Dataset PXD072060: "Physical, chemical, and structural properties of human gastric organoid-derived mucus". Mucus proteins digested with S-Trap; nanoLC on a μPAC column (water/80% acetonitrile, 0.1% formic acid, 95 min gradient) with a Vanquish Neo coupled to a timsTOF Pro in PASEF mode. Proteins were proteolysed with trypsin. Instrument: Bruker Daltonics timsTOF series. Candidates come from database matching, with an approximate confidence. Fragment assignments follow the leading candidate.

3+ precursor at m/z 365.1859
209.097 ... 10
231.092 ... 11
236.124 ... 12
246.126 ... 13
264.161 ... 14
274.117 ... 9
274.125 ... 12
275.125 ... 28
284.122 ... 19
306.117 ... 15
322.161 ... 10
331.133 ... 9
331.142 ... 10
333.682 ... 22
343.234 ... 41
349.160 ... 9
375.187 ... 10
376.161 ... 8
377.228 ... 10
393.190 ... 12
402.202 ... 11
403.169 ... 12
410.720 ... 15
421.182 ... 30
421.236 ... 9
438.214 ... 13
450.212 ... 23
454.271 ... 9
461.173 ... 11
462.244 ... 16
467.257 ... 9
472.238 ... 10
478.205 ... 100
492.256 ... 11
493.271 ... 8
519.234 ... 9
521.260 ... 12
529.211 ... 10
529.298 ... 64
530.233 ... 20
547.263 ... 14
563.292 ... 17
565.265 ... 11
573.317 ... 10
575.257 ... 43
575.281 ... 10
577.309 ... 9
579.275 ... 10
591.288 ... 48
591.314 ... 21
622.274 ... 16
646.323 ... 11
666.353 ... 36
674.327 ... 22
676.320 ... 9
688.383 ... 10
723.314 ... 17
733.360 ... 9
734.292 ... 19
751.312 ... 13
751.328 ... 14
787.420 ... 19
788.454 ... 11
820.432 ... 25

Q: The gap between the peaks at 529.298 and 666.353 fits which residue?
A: The spacing of 137.055 matches histidine (H), whose residue mass is 137.059.

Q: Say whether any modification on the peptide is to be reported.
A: Yes. Present: carbamidomethylation on C1.

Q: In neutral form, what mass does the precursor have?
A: Taking the proton mass 1.00728 off the m/z and then multiplying by 3 gives 1092.536 Da.

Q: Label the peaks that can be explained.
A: a2 = 246.13, b2 = 274.13, int. GEP = 284.12, b3 = 331.14, y6++ = 333.68, y3 = 343.23, int. GPHG = 349.16, b7++ = 376.16, y8-NH3++ = 402.20, y8++ = 410.72, int. PHGE = 421.18, y4-H2O = 454.27, y9++ = 467.26, y5 = 529.30, b5 = 565.27, b6 = 622.27, y6 = 666.35, b7 = 751.31, y8 = 820.43

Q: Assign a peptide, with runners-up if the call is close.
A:
1. C(cam)LGPHGEPVK | 99%